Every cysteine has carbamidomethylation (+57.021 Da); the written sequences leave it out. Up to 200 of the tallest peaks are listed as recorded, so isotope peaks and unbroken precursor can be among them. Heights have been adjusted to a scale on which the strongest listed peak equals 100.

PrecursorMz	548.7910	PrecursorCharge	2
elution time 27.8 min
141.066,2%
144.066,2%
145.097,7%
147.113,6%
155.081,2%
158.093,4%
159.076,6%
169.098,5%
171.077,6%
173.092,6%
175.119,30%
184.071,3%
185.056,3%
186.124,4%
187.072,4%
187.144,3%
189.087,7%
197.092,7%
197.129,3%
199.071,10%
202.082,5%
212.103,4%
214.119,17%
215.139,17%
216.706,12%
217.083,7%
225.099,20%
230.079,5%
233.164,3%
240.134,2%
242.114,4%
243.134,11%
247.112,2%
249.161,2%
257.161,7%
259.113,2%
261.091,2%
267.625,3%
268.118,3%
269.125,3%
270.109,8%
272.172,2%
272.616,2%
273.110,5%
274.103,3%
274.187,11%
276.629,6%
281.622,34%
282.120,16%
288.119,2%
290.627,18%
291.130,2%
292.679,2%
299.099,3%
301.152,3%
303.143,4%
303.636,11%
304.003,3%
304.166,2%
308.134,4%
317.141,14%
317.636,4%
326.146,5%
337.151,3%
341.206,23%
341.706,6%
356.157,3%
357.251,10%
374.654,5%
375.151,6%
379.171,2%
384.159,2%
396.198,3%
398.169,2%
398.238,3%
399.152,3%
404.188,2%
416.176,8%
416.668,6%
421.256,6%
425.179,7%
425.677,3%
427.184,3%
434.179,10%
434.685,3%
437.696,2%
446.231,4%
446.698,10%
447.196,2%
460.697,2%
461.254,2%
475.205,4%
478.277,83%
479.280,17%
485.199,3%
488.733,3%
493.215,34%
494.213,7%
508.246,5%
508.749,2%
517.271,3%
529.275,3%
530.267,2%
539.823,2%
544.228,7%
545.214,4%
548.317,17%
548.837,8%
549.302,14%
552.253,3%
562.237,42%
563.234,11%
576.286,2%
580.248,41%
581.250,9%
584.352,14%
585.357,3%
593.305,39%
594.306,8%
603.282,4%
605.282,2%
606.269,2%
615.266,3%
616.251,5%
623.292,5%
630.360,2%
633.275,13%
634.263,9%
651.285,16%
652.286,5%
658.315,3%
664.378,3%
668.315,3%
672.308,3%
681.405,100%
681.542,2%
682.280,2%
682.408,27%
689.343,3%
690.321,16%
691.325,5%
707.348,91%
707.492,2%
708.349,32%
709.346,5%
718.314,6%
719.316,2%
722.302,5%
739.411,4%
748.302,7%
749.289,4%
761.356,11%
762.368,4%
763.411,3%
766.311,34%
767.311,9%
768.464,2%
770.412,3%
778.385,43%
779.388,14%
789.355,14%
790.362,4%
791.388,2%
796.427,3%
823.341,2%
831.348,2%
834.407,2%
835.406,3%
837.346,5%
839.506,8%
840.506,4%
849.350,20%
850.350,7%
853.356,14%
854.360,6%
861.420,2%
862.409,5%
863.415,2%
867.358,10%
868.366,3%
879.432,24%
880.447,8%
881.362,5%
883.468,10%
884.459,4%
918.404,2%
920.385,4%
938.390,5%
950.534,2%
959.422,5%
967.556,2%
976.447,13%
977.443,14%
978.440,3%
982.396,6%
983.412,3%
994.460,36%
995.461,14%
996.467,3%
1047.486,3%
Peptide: VNSDPPAQLR
Assignment confidence: almost certain
Formula: C46H77N15O16
Calculated monoisotopic mass: 1095.5673 Da
Mass error: +0.2 ppm
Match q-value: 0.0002
Neutral mass: 1095.567 Da
Order not shown by the fragments: V1-N2, P6-L9
Interpreted peaks: {"175.119": "y1", "584.352": "y5", "292.679": "y5++", "681.405": "y6", "341.206": "y6++", "796.427": "y7", "883.468": "y8", "214.119": "b2", "301.152": "b3", "416.176": "b4", "158.093": "y1-NH3", "664.378": "y6-NH3", "197.092": "b2-NH3", "398.169": "b4-H2O", "399.152": "b4-NH3", "186.124": "a2", "341.706": "y6++ iso1", "585.357": "y5 iso1", "682.408": "y6 iso1"}
Probably mixed in: HSGPNSADTANDGFVR/3 at m/z 548.92, with b2 225.099, y2 274.187, b3 282.120, b4 379.171, y3 421.256, y4 478.277, b5 493.215, b6 580.248, y5 593.305, b7 651.285, y6 707.348, b8 766.311, y7 778.385, b9 867.358, y8 879.432, y9 994.460

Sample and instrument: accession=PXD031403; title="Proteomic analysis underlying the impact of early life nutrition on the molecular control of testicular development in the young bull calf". Sample organism: Bos taurus. Recorded for this sample: material: testes parenchyma. Enzyme: trypsin. Instrument: Q Exactive (fragmentation by HCD).